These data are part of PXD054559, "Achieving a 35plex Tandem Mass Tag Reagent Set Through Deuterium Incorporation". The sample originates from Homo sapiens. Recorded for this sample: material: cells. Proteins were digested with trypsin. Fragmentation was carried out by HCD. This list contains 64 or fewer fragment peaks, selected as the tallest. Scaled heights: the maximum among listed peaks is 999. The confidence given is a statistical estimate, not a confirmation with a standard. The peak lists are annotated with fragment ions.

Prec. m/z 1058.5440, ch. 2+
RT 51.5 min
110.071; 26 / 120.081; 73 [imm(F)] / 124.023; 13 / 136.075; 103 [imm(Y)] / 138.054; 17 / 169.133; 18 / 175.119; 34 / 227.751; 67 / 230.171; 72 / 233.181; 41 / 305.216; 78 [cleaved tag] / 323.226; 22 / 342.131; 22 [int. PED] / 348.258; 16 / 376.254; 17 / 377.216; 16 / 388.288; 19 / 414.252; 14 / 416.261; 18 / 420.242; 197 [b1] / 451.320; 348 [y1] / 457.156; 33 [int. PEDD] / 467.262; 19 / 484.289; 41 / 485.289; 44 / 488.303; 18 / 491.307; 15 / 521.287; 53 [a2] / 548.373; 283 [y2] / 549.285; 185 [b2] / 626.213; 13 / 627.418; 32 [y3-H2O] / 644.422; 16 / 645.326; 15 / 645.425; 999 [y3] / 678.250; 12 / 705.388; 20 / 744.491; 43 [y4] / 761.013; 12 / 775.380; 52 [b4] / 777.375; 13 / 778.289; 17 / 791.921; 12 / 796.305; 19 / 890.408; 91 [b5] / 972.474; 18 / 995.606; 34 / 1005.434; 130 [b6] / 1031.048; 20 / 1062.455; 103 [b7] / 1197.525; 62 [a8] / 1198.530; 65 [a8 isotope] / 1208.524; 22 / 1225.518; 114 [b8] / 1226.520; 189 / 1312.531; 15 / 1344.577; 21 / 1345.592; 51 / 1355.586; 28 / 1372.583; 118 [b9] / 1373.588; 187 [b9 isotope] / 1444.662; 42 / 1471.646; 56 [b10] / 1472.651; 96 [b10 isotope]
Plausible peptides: {"(tmtpro)-DEPEDDGYFVPPK(tmtpro)": "99%"}
Chemical formula: C84[13C]14H144N16[15N]4O31 | Theoretical neutral mass: 2115.0657 Da | Mass error: +3.6 ppm | Explained intensity: 76% | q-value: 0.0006 | Organism: Homo sapiens | Residues the ladder does not order: P3-E4